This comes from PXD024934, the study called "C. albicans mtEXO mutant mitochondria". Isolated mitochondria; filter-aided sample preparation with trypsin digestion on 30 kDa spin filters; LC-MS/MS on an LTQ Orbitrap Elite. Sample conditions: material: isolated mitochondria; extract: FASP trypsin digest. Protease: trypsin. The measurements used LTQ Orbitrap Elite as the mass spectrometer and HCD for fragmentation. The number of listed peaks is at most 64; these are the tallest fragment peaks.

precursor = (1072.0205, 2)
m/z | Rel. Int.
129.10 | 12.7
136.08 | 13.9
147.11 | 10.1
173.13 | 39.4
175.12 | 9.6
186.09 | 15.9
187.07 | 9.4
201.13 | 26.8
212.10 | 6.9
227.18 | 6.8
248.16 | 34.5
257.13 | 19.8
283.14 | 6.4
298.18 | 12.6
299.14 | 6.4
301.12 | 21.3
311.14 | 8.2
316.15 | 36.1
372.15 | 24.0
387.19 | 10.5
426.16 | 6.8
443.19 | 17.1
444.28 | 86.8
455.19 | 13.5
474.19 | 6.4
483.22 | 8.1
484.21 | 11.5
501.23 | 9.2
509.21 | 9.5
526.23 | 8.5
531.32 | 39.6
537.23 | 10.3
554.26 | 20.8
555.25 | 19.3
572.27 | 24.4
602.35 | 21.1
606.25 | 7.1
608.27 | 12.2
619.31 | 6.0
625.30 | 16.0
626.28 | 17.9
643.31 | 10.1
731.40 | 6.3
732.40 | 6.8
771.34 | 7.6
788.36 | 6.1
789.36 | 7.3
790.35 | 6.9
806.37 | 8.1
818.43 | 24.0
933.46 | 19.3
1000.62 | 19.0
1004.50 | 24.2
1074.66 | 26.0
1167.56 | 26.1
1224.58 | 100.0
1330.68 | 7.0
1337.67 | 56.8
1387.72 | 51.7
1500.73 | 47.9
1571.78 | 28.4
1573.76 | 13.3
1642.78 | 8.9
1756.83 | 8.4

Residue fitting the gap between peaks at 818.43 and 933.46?
The spacing of 115.03 matches aspartate (D), whose residue mass is 115.03.

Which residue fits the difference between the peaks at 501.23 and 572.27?
The gap comes to 71.04. The residue that fits is alanine (A), residue mass 71.04.

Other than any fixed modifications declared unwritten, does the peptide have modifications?
No modification to report.

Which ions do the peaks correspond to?
y(1) at 147.11, y(2) at 248.16, y(4) at 444.28, y(5) at 531.32, y(6) at 602.35, y(7) at 731.40, y(8) at 818.43, y(9) at 933.46, y(10) at 1004.50, y(11) at 1167.56, y(12) at 1224.58, y(13) at 1337.67, y(14) at 1500.73, y(15) at 1571.78, y(17) at 1756.83, b(2) at 201.13, b(3) at 316.15, b(4) at 387.19, b(5) at 501.23, b(6) at 572.27, b(7) at 643.31, b(8) at 806.37, y(1)-H2O at 129.10, b(5)-H2O at 483.22, b(5)-NH3 at 484.21, b(6)-H2O at 554.26, b(6)-NH3 at 555.25, b(7)-H2O at 625.30, b(7)-NH3 at 626.28, b(8)-H2O at 788.36, a(2) at 173.13, AN internal at 186.09, DA internal at 187.07, ANA internal at 257.13, PVT internal at 298.18, DAN internal at 301.12, DANA internal at 372.15, imm(Y) at 136.08

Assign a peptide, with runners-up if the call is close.
1. TVDANAAYLGYADSEASPVTK (prob. 99%)

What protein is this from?
Uncharacterized protein (FOB64_005332, A0A8H6F2X6), residues 76 to 96.

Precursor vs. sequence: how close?
Using the theoretical m/z of 1072.0131, one obtains an error of +6.9 ppm.